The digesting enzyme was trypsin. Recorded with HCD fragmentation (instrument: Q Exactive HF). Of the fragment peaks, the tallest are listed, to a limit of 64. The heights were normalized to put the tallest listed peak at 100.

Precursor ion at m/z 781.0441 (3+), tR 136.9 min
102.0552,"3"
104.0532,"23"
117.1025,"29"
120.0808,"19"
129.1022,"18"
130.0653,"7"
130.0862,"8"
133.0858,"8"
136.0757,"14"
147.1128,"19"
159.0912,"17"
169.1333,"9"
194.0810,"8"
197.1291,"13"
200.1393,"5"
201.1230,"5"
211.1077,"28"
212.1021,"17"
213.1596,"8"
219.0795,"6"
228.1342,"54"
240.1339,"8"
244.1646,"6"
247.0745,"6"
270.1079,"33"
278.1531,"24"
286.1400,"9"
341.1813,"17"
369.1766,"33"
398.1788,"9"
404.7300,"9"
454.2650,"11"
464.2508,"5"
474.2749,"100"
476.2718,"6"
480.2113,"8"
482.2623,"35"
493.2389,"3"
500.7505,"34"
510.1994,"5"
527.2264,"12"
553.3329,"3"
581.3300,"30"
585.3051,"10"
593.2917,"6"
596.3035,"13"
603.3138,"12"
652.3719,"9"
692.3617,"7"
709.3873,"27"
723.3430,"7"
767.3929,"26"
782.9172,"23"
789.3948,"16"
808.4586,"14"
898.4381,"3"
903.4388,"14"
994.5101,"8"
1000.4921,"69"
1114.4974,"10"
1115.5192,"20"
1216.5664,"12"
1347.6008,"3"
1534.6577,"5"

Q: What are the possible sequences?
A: VQPGDVLVADMTDPNWEPVMK - confident

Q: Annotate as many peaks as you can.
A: 102.0552 imm E, 104.0532 imm M, 129.1022 y1-H2O, 130.0862 y1-NH3, 147.1128 y1, 159.0912 imm W, 169.1333 PV-CO internal, 197.1291 PV internal, 200.1393 a2, 211.1077 b2-NH3, 212.1021 PN internal, 213.1596 VL internal, 219.0795 DM-CO internal, 228.1342 b2, 247.0745 DM internal, 270.1079 PGD internal, 278.1531 y2, 286.1400 VAD internal, 369.1766 PGDV internal, 398.1788 PNW internal, 474.2749 y4, 480.2113 b5-NH3, 482.2623 PGDVL internal, 500.7505 y8(2+), 527.2264 PNWE internal, 581.3300 PGDVLV internal, 585.3051 y5-H2O, 596.3035 b6, 603.3138 y5, 692.3617 b7-NH3, 709.3873 b7, 723.3430 PNWEPV internal, 789.3948 y6, 808.4586 b8, 903.4388 y7, 1000.4921 y8, 1115.5192 y9, 1216.5664 y10, 1347.6008 y11

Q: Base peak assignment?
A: The annotation at m/z 474.2749 is y4, which stands for the last 4 residues (PVMK), charge 1+.

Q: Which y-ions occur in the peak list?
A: y1, y2, y4, y5, y6, y7, y8, y9, y10 and y11.